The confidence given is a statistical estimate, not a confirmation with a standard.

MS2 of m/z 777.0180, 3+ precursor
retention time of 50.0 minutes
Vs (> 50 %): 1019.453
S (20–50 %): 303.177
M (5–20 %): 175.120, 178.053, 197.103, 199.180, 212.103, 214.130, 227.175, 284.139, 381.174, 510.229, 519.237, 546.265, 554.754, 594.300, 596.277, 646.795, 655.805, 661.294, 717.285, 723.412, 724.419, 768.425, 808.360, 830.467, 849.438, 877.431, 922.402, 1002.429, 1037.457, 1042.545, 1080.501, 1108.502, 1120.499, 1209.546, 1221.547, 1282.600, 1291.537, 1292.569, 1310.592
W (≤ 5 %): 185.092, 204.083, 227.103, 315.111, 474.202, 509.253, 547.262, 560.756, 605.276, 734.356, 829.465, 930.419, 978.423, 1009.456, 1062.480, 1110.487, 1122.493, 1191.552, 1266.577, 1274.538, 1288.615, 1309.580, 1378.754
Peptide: GRPGPQ[Deamidated]PWC[Carbamidomethyl]ATTPNFDQDQR (0.90)
Chemical formula: C99H145N31O33S
Mass error: -0.9 ppm
Share of listed intensity explained: 79%
Backbone bonds with an ion: 13 of 19
Protein match: Coagulation factor XII (F12, P00748)
Protein positions: 65-84
Taxon: Homo sapiens
Measured neutral mass: 2328.032 Da
Annotated peaks: 175.12: y1, 197.10: b2-17, 212.10: PN internal, 214.13: b2, 227.10: PQ[Deamidated] internal, 284.14: PW internal, 303.18: y2, 381.17: PGPQ[Deamidated] internal, 510.23: y8^2+, 519.24: b9^2+, 546.27: y4, 554.75: b10^2+, 560.76: y9^2+, 594.30: b6, 596.28: b11-18^2+, 605.28: b11^2+, 646.80: y11^2+, 655.81: b12^2+, 661.29: y5, 717.29: PNFDQD internal, 808.36: y6, 849.44: a8, 877.43: b8, 922.40: y7, 1002.43: y8-17, 1019.45: y8, 1037.46: b9, 1080.50: a10, 1108.50: b10, 1120.50: y9, 1191.55: b11-18, 1209.55: b11, 1221.55: y10, 1282.60: a12, 1292.57: y11, 1310.59: b12

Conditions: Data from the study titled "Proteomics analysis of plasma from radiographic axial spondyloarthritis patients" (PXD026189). Sample from Homo sapiens. Enzyme: trypsin. Instrument = Q Exactive HF.